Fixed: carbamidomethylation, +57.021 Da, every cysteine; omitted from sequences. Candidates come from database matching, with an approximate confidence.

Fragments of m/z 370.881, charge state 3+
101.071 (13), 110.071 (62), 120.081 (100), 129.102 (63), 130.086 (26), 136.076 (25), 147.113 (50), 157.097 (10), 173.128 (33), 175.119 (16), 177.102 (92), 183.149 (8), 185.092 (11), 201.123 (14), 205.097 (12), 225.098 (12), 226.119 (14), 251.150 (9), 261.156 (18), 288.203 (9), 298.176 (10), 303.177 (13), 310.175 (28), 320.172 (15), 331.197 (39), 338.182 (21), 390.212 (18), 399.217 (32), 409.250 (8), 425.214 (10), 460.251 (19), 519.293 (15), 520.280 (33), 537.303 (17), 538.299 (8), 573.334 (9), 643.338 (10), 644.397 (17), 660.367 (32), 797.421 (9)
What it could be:
1. LSLHSIAQNK [almost certain]
PTMs: none | Explained intensity: 48% | Backbone bonds with an ion: 7 of 9 | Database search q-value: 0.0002 | Protein match: Guanine nucleotide exchange factor VAV2 (VAV2, P52735) | Position in protein: 115-124 | Species: Homo sapiens
Fragment annotation: [(147.113, "y1"), (261.156, "y2"), (460.251, "y4"), (573.334, "y5"), (660.367, "y6"), (797.421, "y7"), (399.217, "y7^2"), (201.123, "b2"), (538.299, "b5"), (129.102, "y1-18"), (130.086, "y1-17"), (643.338, "y6-17"), (390.212, "y7-18^2"), (173.128, "a2"), (320.172, "internal SLH-18"), (338.182, "internal SLH"), (425.214, "internal SLHS"), (101.071, "imm(Q)"), (110.071, "imm(H)")]

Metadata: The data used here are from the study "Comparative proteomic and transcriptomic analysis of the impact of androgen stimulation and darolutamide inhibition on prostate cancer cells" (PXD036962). Source organism: Homo sapiens. The sample: strain: VCaP; material: prostate cancer cell line. The digest was prepared with trypsin. Acquisition details: instrument Q Exactive Plus, fragmentation HCD.